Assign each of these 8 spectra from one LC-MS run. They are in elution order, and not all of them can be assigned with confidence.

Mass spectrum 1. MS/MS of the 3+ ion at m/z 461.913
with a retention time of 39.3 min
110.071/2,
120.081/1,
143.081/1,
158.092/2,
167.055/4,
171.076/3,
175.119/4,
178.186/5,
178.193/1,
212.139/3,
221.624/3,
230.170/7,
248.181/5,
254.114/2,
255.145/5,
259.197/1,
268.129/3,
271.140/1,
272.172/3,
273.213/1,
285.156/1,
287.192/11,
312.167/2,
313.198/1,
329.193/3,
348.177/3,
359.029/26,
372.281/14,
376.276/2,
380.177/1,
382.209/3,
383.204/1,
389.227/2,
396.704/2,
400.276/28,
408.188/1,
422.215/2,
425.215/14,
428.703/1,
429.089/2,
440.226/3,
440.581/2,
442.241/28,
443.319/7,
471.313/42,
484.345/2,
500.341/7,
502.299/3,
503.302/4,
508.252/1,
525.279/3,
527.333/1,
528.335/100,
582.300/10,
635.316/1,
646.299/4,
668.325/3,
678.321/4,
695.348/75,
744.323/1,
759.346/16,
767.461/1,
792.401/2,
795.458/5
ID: [+229.1629]-GLAGPP[+15.9949]GM[+15.9949]P[+15.9949]GPR (fairly high)
Fragment assignments: 175.12 = y_1; 272.17 = y_2; 329.19 = y_3; 442.24 = y_4; 221.62 = y_4(2+); 646.30 = y_6; 759.35 = y_7; 380.18 = y_7(2+); 428.70 = y_8(2+); 287.19 = b_1; 400.28 = b_2; 471.31 = b_3; 528.34 = b_4; 795.46 = b_7; 158.09 = y_1-17; 255.15 = y_2-17; 312.17 = y_3-17; 425.22 = y_4-17; 525.28 = y_5-64; 582.30 = y_6-64; 695.35 = y_7-64; 348.18 = y_7-64(2+); 792.40 = y_8-64; 396.70 = y_8-64(2+); 259.20 = a_1; 372.28 = a_2; 443.32 = a_3; 500.34 = a_4; 767.46 = a_7; 440.58 = precursor-64(3+); 143.08 = internal-P[+15.9949]G-28; 171.08 = internal-P[+15.9949]G; 268.13 = internal-GPP[+15.9949]; 230.17 = tag ion

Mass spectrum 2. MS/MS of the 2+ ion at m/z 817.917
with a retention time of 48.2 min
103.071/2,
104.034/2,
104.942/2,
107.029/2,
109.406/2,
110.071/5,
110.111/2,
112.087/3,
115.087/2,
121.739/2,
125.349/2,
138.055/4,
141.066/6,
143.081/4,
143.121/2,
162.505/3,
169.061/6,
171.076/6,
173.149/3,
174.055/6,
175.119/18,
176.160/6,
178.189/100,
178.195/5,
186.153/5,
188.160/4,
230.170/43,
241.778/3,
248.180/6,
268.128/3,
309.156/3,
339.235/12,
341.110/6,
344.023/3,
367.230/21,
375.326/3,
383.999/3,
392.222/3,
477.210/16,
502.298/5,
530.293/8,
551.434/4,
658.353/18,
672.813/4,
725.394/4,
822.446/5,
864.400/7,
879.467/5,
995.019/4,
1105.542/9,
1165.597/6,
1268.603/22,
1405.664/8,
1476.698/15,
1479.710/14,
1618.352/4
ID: [+229.1629]-HYQINQQW[+3.9949]ER (fairly high)
Fragment assignments: 175.12 = y_1; 864.40 = y_6; 1105.54 = y_8; 1268.60 = y_9; 367.23 = b_1; 530.29 = b_2; 658.35 = b_3; 477.21 = y_3-17; 339.24 = a_1; 502.30 = a_2; 110.07 = imm(H); 112.09 = imm(R-17); 230.17 = tag ion

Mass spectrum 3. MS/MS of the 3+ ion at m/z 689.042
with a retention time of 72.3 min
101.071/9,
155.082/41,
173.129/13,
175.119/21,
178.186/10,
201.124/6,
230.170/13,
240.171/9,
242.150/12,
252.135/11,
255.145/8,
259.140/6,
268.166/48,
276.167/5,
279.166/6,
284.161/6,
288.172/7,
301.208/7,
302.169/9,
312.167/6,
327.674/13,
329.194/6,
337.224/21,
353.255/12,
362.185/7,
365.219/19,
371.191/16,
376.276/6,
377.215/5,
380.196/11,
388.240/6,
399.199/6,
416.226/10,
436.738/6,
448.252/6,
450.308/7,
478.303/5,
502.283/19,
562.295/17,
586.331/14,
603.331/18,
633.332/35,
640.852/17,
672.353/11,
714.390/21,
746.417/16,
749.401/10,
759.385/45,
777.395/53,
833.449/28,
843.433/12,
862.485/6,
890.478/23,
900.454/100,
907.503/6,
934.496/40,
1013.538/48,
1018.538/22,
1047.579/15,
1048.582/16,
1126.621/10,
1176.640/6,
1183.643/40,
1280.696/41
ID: [+229.1629]-ASNTSSLQITSIANATTR (high)
Fragment assignments: 175.12 = y_1; 276.17 = y_2; 377.22 = y_3; 448.25 = y_4; 562.30 = y_5; 633.33 = y_6; 746.42 = y_7; 833.45 = y_8; 934.50 = y_9; 1047.58 = y_10; 301.21 = b_1; 388.24 = b_2; 502.28 = b_3; 603.33 = b_4; 777.40 = b_6; 890.48 = b_7; 1018.54 = b_8; 259.14 = y_2-17; 672.35 = b_5-18; 759.39 = b_6-18; 749.40 = a_6; 862.49 = a_7; 284.16 = internal-ITS-18; 302.17 = internal-ITS; 101.07 = imm(Q); 230.17 = tag ion; 1048.58 = y_10 13C

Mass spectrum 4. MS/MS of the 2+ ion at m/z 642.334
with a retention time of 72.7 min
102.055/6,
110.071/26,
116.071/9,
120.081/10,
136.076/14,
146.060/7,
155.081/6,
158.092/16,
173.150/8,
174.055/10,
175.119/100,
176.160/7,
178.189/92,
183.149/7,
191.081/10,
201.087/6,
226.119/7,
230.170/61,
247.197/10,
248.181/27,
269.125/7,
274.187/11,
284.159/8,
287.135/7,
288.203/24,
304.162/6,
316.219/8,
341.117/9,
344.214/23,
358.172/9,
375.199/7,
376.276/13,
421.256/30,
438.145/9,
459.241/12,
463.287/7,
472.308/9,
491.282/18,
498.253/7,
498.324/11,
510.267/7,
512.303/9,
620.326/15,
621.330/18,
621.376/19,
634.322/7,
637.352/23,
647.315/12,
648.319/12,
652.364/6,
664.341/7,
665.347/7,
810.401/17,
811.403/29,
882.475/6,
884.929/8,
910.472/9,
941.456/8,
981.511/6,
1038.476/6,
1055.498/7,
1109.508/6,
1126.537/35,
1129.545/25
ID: [+229.1629]-NFEW[+3.9949]VAER (fairly high)
Fragment assignments: 175.12 = y_1; 304.16 = y_2; 375.20 = y_3; 664.34 = y_5; 344.21 = b_1; 491.28 = b_2; 620.33 = b_3; 810.40 = b_4; 158.09 = y_1-17; 287.14 = y_2-17; 358.17 = y_3-17; 647.32 = y_5-17; 316.22 = a_1; 463.29 = a_2; 102.06 = imm(E); 120.08 = imm(F); 230.17 = tag ion

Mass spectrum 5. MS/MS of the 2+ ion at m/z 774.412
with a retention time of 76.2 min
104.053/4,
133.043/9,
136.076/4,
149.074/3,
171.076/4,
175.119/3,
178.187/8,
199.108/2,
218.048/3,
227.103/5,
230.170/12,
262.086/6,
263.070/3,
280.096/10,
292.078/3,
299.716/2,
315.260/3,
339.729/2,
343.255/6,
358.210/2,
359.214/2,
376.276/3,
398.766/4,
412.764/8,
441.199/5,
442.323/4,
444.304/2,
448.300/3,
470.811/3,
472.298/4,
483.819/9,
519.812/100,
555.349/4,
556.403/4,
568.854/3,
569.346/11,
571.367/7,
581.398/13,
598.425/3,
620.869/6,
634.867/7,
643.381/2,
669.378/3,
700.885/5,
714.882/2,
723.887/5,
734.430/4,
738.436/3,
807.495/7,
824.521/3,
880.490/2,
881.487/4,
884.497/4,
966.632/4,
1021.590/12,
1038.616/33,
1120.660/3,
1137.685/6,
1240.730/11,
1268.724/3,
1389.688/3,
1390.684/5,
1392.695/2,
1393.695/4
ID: [+229.1629]-LVRPEVDVMC[+57.0215]T (high)
Fragment assignments: 280.10 = y_2; 343.26 = b_1; 442.32 = b_2; 598.43 = b_3; 824.52 = b_5; 412.76 = b_5(2+); 1038.62 = b_7; 519.81 = b_7(2+); 1137.69 = b_8; 569.35 = b_8(2+); 1268.72 = b_9; 634.87 = b_9(2+); 714.88 = b_10(2+); 262.09 = y_2-18; 581.40 = b_3-17; 807.50 = b_5-17; 1021.59 = b_7-17; 1120.66 = b_8-17; 315.26 = a_1; 1240.73 = a_9; 199.11 = internal-PE-28; 227.10 = internal-PE; 292.08 = internal-MC[+57.0215]; 441.20 = internal-PEVD; 104.05 = imm(M); 133.04 = imm(C(cam)); 230.17 = tag ion

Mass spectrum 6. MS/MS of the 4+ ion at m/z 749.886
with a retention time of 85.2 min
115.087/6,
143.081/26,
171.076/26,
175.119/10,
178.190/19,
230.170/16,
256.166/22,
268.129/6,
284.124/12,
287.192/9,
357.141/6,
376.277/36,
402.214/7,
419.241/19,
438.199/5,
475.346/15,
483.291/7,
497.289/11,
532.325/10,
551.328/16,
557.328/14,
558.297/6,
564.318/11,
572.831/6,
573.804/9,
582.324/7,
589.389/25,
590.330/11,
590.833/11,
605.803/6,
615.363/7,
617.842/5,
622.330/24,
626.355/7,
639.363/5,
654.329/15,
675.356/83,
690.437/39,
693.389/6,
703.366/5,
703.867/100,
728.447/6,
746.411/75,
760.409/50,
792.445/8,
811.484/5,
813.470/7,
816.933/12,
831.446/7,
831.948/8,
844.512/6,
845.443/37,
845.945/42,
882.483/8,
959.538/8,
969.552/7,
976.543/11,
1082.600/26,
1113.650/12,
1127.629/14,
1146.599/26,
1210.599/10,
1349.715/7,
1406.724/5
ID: unassigned

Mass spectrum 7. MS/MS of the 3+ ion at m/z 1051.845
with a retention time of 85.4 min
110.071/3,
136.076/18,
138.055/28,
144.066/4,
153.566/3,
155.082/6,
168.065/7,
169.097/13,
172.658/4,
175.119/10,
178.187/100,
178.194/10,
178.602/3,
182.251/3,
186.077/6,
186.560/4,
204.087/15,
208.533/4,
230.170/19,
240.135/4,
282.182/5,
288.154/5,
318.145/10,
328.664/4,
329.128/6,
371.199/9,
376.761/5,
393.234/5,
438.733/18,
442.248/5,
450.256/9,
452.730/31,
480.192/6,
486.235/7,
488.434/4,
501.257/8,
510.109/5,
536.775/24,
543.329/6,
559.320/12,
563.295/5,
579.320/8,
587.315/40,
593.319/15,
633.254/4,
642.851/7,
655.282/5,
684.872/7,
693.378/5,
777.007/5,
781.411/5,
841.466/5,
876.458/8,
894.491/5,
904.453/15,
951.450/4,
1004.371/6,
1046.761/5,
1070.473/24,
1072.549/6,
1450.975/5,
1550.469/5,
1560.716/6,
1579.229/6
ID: [+229.1629]-YGHPGYPALVTYSYGGAVPSYC[+57.0215]PAYGR selected as M+1 (high)
Fragment assignments: 175.12 = y_1; 563.30 = y_5; 1070.47 = y_9; 393.23 = b_1; 450.26 = b_2; 587.32 = b_3; 371.20 = b_5(2+); 904.45 = b_6; 452.73 = b_6(2+); 501.26 = b_7(2+); 1072.55 = b_8; 536.78 = b_8(2+); 593.32 = b_9(2+); 642.85 = b_10(2+); 693.38 = b_11(2+); 559.32 = a_3; 876.46 = a_6; 282.18 = internal-PAL; 318.15 = internal-PGY; 329.13 = internal-C[+57.0215]PA; 486.24 = internal-PGYPA; 110.07 = imm(H); 136.08 = imm(Y); 230.17 = tag ion

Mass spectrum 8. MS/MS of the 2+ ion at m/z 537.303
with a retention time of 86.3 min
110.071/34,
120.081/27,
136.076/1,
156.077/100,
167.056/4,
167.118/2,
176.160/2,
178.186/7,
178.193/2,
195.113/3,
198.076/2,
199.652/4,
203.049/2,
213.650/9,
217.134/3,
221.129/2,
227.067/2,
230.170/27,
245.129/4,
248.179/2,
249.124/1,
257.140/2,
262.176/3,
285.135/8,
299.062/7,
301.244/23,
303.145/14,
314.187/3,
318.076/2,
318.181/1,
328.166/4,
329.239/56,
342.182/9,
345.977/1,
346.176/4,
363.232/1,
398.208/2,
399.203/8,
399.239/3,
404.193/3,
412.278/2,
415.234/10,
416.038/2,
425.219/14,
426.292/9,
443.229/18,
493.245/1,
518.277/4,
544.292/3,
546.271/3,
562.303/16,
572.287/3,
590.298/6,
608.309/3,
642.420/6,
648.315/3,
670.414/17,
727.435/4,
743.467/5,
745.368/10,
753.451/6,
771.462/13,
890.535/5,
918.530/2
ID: [+229.1629]-VPPFTFH (fairly high)
Fragment assignments: 156.08 = y_1; 303.15 = y_2; 404.19 = y_3; 648.32 = y_5; 745.37 = y_6; 329.24 = b_1; 426.29 = b_2; 670.41 = b_4; 771.46 = b_5; 918.53 = b_6; 285.14 = y_2-18; 753.45 = b_5-18; 301.24 = a_1; 642.42 = a_4; 743.47 = a_5; 890.54 = a_6; 167.12 = internal-PP-28; 195.11 = internal-PP; 217.13 = internal-PF-28; 221.13 = internal-FT-28; 245.13 = internal-PF; 249.12 = internal-FT; 328.17 = internal-PFT-18; 342.18 = internal-PPF; 346.18 = internal-PFT; 443.23 = internal-PPFT; 493.25 = internal-PFTF; 590.30 = internal-PPFTF; 110.07 = imm(H); 120.08 = imm(F); 230.17 = tag ion

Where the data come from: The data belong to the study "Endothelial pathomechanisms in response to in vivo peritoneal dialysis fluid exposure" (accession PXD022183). This sample is of Homo sapiens origin. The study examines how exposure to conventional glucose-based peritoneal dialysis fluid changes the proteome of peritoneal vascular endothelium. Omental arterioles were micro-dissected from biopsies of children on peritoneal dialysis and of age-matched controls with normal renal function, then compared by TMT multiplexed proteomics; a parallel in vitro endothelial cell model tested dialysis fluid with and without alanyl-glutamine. Proteolysis was carried out with trypsin. Fragmentation: HCD; instrument: Q Exactive.